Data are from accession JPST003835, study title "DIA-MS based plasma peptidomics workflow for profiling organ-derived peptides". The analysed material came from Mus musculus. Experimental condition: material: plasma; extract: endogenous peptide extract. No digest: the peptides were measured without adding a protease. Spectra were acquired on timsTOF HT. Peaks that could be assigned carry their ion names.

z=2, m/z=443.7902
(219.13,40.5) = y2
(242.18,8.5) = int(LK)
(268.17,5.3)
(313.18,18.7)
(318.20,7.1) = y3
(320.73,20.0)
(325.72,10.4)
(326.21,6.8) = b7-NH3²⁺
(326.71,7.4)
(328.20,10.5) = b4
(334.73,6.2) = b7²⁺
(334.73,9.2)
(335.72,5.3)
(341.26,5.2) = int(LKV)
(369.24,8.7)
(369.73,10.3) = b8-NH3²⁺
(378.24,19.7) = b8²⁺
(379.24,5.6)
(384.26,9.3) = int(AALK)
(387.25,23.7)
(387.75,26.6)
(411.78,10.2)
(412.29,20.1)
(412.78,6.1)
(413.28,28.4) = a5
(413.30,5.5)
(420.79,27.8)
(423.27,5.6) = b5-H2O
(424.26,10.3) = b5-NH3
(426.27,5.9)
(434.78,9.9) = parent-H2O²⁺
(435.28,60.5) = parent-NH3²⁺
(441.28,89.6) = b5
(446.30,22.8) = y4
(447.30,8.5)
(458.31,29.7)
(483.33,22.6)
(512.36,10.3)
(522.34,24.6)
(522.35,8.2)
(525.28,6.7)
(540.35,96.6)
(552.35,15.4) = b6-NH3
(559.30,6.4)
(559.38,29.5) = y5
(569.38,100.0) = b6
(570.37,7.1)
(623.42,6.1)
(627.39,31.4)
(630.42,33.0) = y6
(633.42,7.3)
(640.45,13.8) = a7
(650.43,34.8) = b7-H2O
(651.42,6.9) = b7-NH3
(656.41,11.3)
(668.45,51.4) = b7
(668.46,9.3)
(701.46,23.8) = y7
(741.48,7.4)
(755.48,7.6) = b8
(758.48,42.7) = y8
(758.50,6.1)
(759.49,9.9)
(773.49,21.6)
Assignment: KGAALKVSI (99%)
Formula: C40H75N11O11 | Calculated mass: 885.5648 Da | Precursor mass error: +1.2 ppm | Intensity explained: 56% | Backbone bonds with an ion: 8 of 8 | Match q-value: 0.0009 | Protein match: UDP-glucuronosyltransferase 2A3 (Ugt2a3, Q8BWQ1) | Position in protein: 409-417